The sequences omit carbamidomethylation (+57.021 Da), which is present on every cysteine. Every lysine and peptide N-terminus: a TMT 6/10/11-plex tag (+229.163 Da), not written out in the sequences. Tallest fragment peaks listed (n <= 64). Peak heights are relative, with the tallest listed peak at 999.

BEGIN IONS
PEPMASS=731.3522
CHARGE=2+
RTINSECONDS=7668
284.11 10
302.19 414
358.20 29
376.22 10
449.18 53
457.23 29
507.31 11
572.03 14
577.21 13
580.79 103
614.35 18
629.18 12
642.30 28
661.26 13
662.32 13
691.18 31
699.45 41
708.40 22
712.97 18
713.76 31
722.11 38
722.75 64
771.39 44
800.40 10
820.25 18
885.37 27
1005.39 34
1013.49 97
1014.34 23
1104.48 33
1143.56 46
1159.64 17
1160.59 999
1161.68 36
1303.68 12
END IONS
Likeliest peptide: QVGQENQM[+15.9949]PW
P(correct): 99%
Modifications: oxidation on M8
Monoisotopic mass: 1460.6921 Da
Mass error: -1.5 ppm
Share of listed intensity explained: 85%
Backbone bonds with an ion: 7 of 9
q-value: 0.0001
Source protein: Maleylacetoacetate isomerase (Gstz1, P57113)
Taxon: Rattus norvegicus
Neutral mass: 1460.690 Da
Peptide ends: one end was not made by the enzyme
Peaks accounted for: 1160.59: b8, 302.19: y2, 580.79: b8++, 1013.49: b7, 449.18: y3, 1143.56: b8-NH3, 771.39: b5, 1161.68: b8 isotope, 1005.39: y8, 1104.48: y9, 691.18: y5, 358.20: b1, 457.23: b2, 642.30: b4, 885.37: b6, 1014.34: b7 isotope, 577.21: y4, 284.11: y2-H2O

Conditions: Sample origin: Rattus norvegicus. The sample: strain: Han Wistar (RjHan:WI); time: 12 weeks on diet; diet: CDAA and CSAA animals mixed in one TMT plex. Proteins were digested with trypsin. How were the spectra acquired? On Orbitrap Fusion Lumos, using CID. Fragment m/z values are accurate only to about 0.5.